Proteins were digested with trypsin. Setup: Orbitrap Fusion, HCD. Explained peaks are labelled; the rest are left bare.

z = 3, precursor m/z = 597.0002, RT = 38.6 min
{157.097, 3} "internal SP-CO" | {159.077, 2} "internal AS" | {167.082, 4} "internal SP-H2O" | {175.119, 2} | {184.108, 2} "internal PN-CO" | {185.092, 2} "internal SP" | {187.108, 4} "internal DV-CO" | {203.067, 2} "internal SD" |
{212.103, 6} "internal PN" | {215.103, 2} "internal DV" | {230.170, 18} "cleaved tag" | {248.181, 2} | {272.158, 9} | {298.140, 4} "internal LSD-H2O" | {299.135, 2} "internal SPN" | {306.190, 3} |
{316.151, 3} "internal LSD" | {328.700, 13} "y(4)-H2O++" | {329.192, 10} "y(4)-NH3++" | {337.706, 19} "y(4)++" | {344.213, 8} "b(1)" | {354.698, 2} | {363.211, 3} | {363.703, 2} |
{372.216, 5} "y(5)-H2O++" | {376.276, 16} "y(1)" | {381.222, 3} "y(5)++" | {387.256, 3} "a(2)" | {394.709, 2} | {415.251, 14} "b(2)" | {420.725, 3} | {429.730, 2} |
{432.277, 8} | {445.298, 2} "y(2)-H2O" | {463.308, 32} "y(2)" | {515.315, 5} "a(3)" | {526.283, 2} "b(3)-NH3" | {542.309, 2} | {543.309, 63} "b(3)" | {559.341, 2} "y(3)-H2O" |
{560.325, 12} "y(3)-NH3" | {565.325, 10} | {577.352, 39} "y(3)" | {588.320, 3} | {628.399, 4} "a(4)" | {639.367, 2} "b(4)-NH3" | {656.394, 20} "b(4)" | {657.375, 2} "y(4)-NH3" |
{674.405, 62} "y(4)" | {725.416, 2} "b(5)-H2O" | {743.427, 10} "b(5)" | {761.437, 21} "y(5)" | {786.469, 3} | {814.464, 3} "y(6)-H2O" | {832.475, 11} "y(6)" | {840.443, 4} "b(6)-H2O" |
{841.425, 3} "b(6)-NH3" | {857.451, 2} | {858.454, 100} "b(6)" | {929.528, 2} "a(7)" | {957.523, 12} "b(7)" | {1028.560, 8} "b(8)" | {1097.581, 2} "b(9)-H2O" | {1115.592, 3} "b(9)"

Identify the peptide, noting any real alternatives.
[TMT6plex]-NAQLSDVASPNSK[TMT6plex]
Probability: 99%
Could also be: none in contention

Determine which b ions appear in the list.
b1, b2, b3, b4, b5, b6, b7, b8 and b9.

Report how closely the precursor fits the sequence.
The calculated m/z is 597.0001, so the error is +0.3 ppm.

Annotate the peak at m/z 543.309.
The signal at m/z 543.309 corresponds to b(3), namely the first 3 residues (NAQ), charge 1+.